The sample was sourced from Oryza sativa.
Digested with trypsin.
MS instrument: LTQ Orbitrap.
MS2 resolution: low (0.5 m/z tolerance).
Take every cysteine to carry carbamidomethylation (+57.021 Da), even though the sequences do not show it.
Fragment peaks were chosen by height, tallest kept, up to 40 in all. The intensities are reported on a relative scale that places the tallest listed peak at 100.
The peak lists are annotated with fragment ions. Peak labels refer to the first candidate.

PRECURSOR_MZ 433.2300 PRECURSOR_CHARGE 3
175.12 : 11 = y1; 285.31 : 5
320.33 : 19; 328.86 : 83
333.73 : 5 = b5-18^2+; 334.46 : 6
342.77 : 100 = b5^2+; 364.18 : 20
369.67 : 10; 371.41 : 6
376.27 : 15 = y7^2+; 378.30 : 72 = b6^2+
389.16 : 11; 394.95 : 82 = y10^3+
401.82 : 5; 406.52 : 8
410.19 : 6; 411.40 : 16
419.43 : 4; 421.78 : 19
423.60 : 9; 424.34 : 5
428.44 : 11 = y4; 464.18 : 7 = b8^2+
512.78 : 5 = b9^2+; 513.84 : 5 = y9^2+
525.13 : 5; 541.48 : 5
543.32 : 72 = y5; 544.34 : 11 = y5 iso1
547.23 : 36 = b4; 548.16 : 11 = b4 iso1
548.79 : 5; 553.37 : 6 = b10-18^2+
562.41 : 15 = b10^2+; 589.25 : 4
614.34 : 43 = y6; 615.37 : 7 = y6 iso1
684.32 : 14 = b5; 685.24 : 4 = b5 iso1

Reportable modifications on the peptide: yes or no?
None.

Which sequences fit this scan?
DRFQHADGPVR (firm)

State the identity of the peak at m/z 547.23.
m/z 547.23 corresponds to b4, i.e. the first 4 residues (DRFQ), charge 1+.

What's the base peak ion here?
What appears at m/z 342.77 is b5^2+, namely the first 5 residues (DRFQH), charge 2+.